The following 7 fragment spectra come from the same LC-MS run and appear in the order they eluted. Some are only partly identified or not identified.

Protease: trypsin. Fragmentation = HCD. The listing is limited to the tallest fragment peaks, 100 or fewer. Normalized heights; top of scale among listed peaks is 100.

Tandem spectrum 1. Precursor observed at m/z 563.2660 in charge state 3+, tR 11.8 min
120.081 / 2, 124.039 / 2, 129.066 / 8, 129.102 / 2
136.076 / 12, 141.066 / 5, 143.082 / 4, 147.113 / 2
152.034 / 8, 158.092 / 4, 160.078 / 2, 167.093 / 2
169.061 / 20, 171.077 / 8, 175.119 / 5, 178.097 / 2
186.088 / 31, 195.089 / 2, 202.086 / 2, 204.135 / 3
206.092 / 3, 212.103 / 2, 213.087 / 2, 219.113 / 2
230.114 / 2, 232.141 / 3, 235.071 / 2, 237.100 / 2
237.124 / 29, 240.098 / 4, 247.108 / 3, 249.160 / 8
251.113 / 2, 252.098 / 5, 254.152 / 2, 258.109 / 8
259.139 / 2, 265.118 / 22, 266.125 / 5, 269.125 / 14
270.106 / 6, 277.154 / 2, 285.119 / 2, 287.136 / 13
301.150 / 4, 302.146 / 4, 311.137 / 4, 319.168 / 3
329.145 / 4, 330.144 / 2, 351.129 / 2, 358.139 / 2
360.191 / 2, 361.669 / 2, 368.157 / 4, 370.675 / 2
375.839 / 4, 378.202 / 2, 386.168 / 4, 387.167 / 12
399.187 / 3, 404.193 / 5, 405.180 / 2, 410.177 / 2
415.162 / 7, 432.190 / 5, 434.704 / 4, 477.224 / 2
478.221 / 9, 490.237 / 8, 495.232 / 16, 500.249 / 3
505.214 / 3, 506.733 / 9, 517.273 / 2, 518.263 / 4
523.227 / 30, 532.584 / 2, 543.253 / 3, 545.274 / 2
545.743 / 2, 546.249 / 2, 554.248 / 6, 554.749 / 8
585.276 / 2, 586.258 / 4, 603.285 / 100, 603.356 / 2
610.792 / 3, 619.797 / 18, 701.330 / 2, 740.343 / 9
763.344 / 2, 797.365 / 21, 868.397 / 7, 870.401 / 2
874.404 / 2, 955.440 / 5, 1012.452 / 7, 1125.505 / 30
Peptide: GQTYLP(ox)GSAGHP(ox)GNSGR
Match confidence: very likely, 90%
Molecular formula: C69H106N24O26; Error: +3.1 ppm; Neutral mass: 1686.776 Da
Labelled peaks: int. AG = 129.07; immonium Y = 136.08; int. P(ox)G-CO = 143.08; a2 = 158.09; int. GH-CO = 167.09; b2-NH3 = 169.06; int. P(ox)G = 171.08; y1 = 175.12; b2 = 186.09; int. GH = 195.09; int. QT-H2O = 212.10; int. QT = 230.11; y2 = 232.14; int. TY-CO = 237.12; int. P(ox)GS-H2O = 240.10; int. TY-H2O = 247.11; int. YL-CO = 249.16; int. HP(ox) = 251.11; int. P(ox)GS = 258.11; a3 = 259.14; int. TY = 265.12; int. AGH = 266.13; b3-H2O = 269.13; b3-NH3 = 270.11; int. YL = 277.15; int. P(ox)GN = 285.12; b3 = 287.14; y6 2+ = 302.15; int. P(ox)GSA = 329.15; int. TYL-H2O = 360.19; y7-H2O 2+ = 361.67; y7 2+ = 370.68; int. TYL = 378.20; int. P(ox)GSAG = 386.17; y8 2+ = 399.19; b4-H2O = 432.19; y9 2+ = 434.70; y10 2+ = 478.22; y5 = 490.24; y11 2+ = 506.73; int. P(ox)GSAGH = 523.23; b11 2+ = 543.25; b5-H2O = 545.27; y12-H2O 2+ = 554.25; y12-H2O 2+ iso1 = 554.75; y6-H2O = 585.28; y6-NH3 = 586.26; y6 = 603.29; y13-H2O 2+ = 610.79; y13 2+ = 619.80; y14 2+ = 701.33; y7 = 740.34; y8 = 797.37; y9 = 868.40; y10 = 955.44; y11 = 1012.45; y12 = 1125.51

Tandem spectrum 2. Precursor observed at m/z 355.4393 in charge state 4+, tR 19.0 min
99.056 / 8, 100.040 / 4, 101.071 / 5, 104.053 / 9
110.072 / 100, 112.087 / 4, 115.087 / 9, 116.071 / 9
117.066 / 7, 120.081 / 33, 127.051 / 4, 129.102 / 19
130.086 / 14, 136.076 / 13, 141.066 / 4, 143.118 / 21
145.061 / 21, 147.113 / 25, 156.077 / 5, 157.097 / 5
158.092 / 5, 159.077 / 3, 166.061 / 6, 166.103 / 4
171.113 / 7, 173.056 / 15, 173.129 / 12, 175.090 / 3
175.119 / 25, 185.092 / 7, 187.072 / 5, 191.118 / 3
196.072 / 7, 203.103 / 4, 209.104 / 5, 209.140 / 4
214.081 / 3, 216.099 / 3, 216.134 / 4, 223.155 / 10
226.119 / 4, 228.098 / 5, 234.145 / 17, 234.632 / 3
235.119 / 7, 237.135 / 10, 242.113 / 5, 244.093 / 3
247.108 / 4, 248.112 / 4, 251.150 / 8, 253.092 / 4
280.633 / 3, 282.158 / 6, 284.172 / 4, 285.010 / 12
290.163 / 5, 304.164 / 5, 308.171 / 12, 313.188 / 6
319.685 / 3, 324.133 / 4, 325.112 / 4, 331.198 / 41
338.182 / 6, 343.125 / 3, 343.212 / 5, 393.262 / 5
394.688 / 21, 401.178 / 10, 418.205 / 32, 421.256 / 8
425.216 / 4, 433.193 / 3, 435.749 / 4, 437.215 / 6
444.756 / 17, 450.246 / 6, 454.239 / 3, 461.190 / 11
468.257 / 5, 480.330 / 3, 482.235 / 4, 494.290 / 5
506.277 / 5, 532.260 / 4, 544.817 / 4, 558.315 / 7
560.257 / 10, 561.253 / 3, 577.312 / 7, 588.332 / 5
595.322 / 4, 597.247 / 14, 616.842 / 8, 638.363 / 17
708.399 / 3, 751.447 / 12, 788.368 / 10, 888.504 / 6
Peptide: AN(deam)GSTVHIGIHPSK
Match confidence: near certain, 98%
Molecular formula: C61H99N19O20; Error: -2.3 ppm; Neutral mass: 1417.728 Da
Labelled peaks: immonium H = 110.07; y1-H2O = 129.10; y1-NH3 = 130.09; y1 = 147.11; y3-H2O 2+ = 157.10; a2 = 159.08; y3 2+ = 166.10; b2 = 187.07; a3 = 216.10; y2-H2O = 216.13; y4-NH3 2+ = 226.12; y2 = 234.15; y4 2+ = 234.63; b3 = 244.09; int. HIG = 308.17; y3-H2O = 313.19; y6 2+ = 319.69; y3 = 331.20; int. TVH = 338.18; int. HIGI = 421.26; int. STVH = 425.22; y8-H2O 2+ = 435.75; y8 2+ = 444.76; y4-H2O = 450.25; y4 = 468.26; y9 2+ = 494.29; y10 2+ = 544.82; y11 2+ = 588.33; y12 2+ = 616.84; y6 = 638.36; y7 = 751.45; y8 = 888.50

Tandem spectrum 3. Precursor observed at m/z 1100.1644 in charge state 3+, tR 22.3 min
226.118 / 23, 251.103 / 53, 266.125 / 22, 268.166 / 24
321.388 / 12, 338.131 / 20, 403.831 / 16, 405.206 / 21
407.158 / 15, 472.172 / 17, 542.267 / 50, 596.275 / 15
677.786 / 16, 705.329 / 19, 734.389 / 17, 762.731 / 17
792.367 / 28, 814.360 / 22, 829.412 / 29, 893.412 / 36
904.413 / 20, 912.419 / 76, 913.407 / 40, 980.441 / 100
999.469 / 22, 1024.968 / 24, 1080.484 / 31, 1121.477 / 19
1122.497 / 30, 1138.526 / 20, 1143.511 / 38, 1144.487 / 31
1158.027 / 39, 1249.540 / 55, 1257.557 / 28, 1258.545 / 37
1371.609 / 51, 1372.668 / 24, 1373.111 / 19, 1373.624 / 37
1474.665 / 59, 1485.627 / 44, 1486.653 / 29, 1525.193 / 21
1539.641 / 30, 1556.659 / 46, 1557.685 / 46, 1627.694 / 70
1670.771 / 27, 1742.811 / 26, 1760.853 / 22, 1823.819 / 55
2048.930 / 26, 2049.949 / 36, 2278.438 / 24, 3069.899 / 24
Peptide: SYSSQTTTQHQPQPVAANNNYSTSYHTER as its M+1 isotope
Match confidence: toss-up, 55%
Other candidates: SYSSQTTTQHQPQ(deam)PVAANNNYSTSYHTER, long shot, 20%; SYSSQTTTQHQ(deam)PQPVAANNNYSTSYHTER, long shot, 10%
Neutral mass: 3297.471 Da (M+1 peak)
Labelled peaks for the first candidate: int. QP = 226.12; b2 = 251.10; int. QH = 266.13; int. PVA = 268.17; b3 = 338.13; y3 = 405.21; b4-H2O = 407.16; y4 = 542.27; y11-NH3 2+ = 677.79; y5 = 705.33; y6 = 792.37; y14 2+ = 814.36; y7 = 893.41; y16 2+ = 912.42; y8 = 980.44; y18 2+ = 1024.97; y19-NH3 2+ = 1080.48; b10 = 1121.48; y9 = 1143.51; b11 = 1249.54; y10 = 1257.56; y11 = 1371.61; y24 2+ = 1373.11; y24 2+ iso1 = 1373.62; b13 = 1474.67; y12 = 1485.63; y13-NH3 = 1539.64; y13 = 1556.66; y14 = 1627.69; b15 = 1670.77; y16 = 1823.82; y18 = 2048.93; y18 iso1 = 2049.95

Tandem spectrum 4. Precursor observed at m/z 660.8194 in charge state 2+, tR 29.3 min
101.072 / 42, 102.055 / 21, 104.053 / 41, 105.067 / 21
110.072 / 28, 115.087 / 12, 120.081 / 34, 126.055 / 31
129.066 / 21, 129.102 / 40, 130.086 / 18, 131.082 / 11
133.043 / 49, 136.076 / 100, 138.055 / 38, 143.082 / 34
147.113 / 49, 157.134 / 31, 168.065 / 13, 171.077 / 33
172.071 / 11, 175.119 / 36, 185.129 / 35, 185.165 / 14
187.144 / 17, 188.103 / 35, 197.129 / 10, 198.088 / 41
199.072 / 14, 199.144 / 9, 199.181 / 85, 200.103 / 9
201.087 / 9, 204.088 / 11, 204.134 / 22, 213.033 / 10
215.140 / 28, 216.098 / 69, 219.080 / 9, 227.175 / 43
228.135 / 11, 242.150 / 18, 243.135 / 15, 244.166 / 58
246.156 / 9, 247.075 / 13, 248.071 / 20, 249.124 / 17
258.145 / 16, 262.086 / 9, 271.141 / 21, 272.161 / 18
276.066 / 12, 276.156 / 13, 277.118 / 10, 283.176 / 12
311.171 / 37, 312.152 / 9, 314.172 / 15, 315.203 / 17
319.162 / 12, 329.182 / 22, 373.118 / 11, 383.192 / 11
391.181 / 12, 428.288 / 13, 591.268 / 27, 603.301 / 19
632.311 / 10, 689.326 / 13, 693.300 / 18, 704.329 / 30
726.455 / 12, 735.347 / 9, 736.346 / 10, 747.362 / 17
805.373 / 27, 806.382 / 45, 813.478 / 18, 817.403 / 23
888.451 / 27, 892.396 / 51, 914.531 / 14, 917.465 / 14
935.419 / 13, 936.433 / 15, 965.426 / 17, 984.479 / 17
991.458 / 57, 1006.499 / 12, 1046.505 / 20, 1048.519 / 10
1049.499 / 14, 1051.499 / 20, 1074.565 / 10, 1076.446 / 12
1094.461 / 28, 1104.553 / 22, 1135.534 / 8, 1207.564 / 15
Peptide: ILEC(cam)TIAEDEK
Match confidence: very likely, 90%
Molecular formula: C55H93N13O22S; Error: -2.8 ppm; Neutral mass: 1319.624 Da
Labelled peaks: immonium E = 102.06; y1-H2O = 129.10; y1-NH3 = 130.09; immonium C(cam) = 133.04; y1 = 147.11; a2 = 199.18; b2 = 227.18; y2-H2O = 258.15; y2 = 276.16; y3 = 391.18; y5 = 591.27; y8 = 965.43; y9-H2O = 1076.45; y9 = 1094.46; y10 = 1207.56
Another precursor seems to contribute: NTIVSSDNWQR [z=2] - y1 = 175.12; b2 = 216.10; b3 = 329.18; y4 = 603.30; y7 = 892.40; y8 = 991.46

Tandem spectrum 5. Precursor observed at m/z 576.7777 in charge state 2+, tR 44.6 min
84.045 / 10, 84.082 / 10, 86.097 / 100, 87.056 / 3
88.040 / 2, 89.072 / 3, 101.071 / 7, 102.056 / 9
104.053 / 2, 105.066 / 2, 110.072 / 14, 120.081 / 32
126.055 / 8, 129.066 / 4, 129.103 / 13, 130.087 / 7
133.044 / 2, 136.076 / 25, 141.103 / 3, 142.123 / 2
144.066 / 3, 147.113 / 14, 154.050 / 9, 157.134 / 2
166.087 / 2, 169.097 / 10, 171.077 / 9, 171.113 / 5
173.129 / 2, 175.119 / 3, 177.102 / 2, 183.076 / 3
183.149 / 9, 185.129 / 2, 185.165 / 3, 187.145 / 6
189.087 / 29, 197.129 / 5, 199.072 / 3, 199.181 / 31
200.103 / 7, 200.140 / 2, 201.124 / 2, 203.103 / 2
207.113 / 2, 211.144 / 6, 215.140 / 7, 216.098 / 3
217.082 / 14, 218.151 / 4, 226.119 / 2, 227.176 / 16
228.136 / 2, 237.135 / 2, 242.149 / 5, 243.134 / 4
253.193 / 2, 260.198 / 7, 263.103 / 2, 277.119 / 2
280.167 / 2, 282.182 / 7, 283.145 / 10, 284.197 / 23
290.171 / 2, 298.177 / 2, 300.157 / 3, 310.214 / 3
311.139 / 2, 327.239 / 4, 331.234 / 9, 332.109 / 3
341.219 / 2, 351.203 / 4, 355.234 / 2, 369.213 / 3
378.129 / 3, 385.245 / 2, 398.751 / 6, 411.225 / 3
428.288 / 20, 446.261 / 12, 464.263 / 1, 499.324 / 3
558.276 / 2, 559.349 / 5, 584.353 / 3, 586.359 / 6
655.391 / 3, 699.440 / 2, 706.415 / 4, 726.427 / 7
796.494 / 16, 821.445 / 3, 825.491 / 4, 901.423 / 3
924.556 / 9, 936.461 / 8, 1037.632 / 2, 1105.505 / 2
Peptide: SEDDFLN(deam)ALK
Match confidence: near certain, 99%
Molecular formula: C50H77N11O20; Error: +5.4 ppm; Neutral mass: 1151.541 Da
Labelled peaks: immonium E-H2O = 84.05; immonium K-NH3 = 84.08; immonium L/I = 86.10; immonium D = 88.04; immonium E = 102.06; immonium F = 120.08; y1-H2O = 129.10; y1-NH3 = 130.09; y1 = 147.11; a2 = 189.09; b2-H2O = 199.07; b2 = 217.08; y2 = 260.20; int. LN(deam)A = 300.16; y3 = 331.23; b3 = 332.11; int. DDF = 378.13; y7 2+ = 411.23; y4 = 446.26; y5 = 559.35; y6 = 706.42; y7 = 821.45; y8 = 936.46

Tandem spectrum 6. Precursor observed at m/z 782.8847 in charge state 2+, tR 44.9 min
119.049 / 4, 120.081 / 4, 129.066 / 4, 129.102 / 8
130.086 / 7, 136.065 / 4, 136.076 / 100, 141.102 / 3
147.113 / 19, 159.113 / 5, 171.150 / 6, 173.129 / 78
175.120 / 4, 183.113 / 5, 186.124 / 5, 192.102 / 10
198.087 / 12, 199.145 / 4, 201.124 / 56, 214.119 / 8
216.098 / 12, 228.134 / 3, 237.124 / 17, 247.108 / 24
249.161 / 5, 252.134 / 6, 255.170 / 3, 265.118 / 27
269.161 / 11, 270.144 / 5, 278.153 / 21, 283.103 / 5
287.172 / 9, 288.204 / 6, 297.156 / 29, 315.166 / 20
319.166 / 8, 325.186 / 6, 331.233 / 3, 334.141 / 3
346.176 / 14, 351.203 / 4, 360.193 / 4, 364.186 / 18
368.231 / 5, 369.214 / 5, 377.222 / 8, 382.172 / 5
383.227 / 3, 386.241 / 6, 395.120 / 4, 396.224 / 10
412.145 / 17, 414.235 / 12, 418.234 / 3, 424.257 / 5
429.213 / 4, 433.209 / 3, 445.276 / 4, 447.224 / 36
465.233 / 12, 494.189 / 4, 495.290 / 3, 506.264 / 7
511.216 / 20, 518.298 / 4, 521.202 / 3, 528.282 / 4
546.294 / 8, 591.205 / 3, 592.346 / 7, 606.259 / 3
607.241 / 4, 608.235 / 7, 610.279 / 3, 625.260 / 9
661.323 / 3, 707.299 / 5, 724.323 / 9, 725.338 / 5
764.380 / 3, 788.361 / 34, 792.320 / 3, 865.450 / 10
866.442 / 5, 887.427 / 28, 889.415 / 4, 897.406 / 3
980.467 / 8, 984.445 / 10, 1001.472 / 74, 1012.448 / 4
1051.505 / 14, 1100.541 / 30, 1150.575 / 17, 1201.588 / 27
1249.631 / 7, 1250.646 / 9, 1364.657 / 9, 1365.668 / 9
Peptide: SLYTVNVNGQ(-nh3)EVMK
Match confidence: long shot, 25%
Other candidates: SLYTVNVN(-nh3)GQEVMK, long shot, 10%
Neutral mass: 1563.755 Da
Labelled peaks for the first candidate: y1-H2O = 129.10; y1-NH3 = 130.09; immonium Y = 136.08; y1 = 147.11; a2 = 173.13; b2-H2O = 183.11; int. VN-CO = 186.12; b2 = 201.12; int. VN = 214.12; int. YT-CO = 237.12; int. YT-H2O = 247.11; int. YT = 265.12; y2 = 278.15; int. NGQ(-nh3) = 283.10; int. TVN-H2O = 297.16; int. TVN = 315.17; b3-H2O = 346.18; y3-NH3 = 360.19; b3 = 364.19; y3 = 377.22; int. VNGQ(-nh3) = 382.17; int. NGQ(-nh3)E = 412.15; int. TVNV = 414.24; b4-H2O = 447.22; b4 = 465.23; y4 = 506.26; b5-H2O = 546.29; b6-NH3 = 661.32; y7 = 788.36; y8 = 887.43; y9-NH3 = 984.45; y9 = 1001.47; y10 = 1100.54; y11 = 1201.59; y12 = 1364.66; y12 iso1 = 1365.67

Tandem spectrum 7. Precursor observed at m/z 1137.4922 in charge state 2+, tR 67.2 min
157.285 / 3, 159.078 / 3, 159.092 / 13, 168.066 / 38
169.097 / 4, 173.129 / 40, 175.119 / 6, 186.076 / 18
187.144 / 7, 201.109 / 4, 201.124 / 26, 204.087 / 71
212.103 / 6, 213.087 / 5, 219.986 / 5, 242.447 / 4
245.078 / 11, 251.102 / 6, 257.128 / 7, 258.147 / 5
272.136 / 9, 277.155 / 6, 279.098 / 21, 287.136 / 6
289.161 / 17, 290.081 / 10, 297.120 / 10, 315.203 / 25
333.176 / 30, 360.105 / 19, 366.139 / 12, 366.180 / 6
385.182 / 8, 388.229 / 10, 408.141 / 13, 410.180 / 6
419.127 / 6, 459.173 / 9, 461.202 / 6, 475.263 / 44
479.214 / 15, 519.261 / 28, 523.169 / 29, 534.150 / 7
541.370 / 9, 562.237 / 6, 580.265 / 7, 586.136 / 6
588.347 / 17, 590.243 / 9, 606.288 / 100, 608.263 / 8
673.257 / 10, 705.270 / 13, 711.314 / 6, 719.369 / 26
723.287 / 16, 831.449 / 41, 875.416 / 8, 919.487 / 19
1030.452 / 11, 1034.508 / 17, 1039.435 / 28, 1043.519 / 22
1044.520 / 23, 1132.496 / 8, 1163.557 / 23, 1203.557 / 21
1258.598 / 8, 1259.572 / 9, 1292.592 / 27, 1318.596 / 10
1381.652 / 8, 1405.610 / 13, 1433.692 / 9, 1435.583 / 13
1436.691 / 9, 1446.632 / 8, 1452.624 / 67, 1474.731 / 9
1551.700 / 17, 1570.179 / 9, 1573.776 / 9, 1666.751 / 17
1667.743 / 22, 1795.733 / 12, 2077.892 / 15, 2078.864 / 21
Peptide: SLYDEDVC(cam)EEDSLISWGEK
Match confidence: near certain, 99%
Molecular formula: C97H144N22O39S; Error: +0.7 ppm; Neutral mass: 2272.970 Da
Labelled peaks: immonium W = 159.09; a2 = 173.13; b2 = 201.12; y2-H2O = 258.15; y3 = 333.18; int. DED = 360.11; int. YDE = 408.14; int. DEDV = 459.17; b4-H2O = 461.20; b4 = 479.21; y4 = 519.26; int. YDED = 523.17; int. C(cam)EED = 534.15; a5 = 580.27; b5-H2O = 590.24; y5 = 606.29; b5 = 608.26; b6-H2O = 705.27; y6 = 719.37; b6 = 723.29; y8 = 919.49; y9 = 1034.51; y10 = 1163.56; y11 = 1292.59; y12-NH3 = 1435.58; y12 = 1452.62; y13 = 1551.70; y14 = 1666.75; y14 iso1 = 1667.74; y15 = 1795.73